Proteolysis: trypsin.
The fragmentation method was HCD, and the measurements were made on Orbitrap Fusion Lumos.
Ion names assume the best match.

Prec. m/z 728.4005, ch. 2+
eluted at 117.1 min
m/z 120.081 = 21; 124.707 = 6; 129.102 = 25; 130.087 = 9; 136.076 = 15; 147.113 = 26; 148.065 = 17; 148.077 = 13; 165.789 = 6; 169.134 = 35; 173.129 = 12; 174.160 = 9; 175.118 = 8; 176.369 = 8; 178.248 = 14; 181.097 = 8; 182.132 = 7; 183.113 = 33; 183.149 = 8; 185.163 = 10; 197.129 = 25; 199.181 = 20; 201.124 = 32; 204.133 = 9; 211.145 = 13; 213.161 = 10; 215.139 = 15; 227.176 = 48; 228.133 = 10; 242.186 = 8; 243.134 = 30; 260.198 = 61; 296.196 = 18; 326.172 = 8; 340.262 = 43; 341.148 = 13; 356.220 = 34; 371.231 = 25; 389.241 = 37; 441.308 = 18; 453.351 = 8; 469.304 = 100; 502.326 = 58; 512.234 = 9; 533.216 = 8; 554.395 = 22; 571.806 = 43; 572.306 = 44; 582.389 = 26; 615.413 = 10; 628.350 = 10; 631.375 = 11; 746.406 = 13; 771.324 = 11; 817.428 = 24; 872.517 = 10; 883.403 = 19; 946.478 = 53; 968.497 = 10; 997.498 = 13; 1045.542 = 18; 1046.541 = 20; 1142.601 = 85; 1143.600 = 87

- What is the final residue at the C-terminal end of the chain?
  Lysine (K).

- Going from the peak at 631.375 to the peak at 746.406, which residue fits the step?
  The two peaks differ by 115.031; this matches aspartate (D), residue mass 115.027.

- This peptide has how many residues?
  Its length is 13 residues.

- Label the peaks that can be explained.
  [(147.113, "y1"), (260.198, "y2"), (502.326, "y4"), (631.375, "y5"), (746.406, "y6"), (817.428, "y7"), (946.478, "y8"), (1045.542, "y9"), (1142.601, "y10"), (571.806, "y10^2"), (628.350, "y11^2"), (201.124, "b2"), (129.102, "y1-H2O"), (130.087, "y1-NH3"), (242.186, "y2-H2O"), (183.113, "b2-H2O"), (296.196, "b3-H2O"), (173.129, "a2"), (326.172, "internal PVE"), (356.220, "internal ELL"), (512.234, "internal PVEAD"), (572.306, "y10^2 M+1"), (1046.541, "y9 M+1"), (1143.600, "y10 M+1")]

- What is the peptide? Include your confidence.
  VTLPVEADEELLK [fairly high] or VTLPVEADELELK [very low]
These differ by one swap of neighbours.